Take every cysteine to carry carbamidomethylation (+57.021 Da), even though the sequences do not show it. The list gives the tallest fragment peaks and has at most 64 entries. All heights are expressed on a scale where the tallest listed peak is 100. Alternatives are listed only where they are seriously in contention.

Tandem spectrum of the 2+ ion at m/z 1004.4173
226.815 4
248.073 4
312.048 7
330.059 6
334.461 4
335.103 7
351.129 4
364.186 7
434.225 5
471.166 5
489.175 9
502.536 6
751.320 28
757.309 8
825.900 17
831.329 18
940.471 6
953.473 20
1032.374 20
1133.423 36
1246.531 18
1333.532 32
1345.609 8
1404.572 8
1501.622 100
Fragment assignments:
y4+: 434.23
y6+ +CY: 757.31
y8+ +CD: 1032.37
y9+ +T: 1133.42
y11+ +SL: 1333.53
y12+ +A: 1404.57
y13+ +P: 1501.62
y13++: 751.32
y14++ +C: 831.33
b5-H2O+: 489.18
int. SSC: 335.10
Suggested sequence: TASSCPASLTCDCYATDK
Assignment confidence: 99%
PTMs: only the fixed ones; Calculated monoisotopic mass: 2006.8020 Da; Backbone bonds with an ion: 8 of 17; Protein: Cell division cycle 7-related protein kinase (CDC7, O00311); Location: 341-358; Organism: Homo sapiens; Precursor neutral mass: 2006.820 Da; Stretches of unproven order: T1-S4, S8-L9, C11-D12, C13-Y14, A15-K18

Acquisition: Sampled organism(s): Homo sapiens. Recorded for this sample: material: cell lysate tryptic digest; method: 1D RP UHPLC-MS/MS, 600 min gradient. The digestion used trypsin. Note that fragmentation was by HCD.